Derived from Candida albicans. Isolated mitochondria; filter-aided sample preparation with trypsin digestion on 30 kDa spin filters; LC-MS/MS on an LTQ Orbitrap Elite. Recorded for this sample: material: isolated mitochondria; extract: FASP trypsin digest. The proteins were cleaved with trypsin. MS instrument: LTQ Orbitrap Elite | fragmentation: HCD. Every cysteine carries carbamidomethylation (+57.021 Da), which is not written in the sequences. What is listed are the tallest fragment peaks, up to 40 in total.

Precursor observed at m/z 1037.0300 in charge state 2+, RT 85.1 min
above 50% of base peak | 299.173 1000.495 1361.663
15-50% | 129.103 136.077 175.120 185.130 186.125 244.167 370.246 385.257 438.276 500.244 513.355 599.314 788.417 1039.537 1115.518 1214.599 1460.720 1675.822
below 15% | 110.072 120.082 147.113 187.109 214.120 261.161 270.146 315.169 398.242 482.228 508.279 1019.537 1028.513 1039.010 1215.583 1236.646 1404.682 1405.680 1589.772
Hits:
- IANVSQVFVDPDCDKPIR	high
Backbone bonds with an ion: 12 of 17
Source protein: Very long-chain fatty acid transport protein (FAT1, Q59NN4)
Position in protein: 169-186
Fragment annotation: 175.120 (y1), 385.257 (y3), 513.355 (y4), 788.417 (y6), 1000.495 (y8), 1115.518 (y9), 1214.599 (y10), 1361.663 (y11), 1460.720 (y12), 1675.822 (y14), 185.130 (b2), 299.173 (b3), 398.242 (b4), 370.246 (a4), 1028.513 (p-NH3(2+)), 186.125 (int NV-CO), 187.109 (int VS), 214.120 (int NV), 315.169 (int VSQ), 120.082 (imm(F))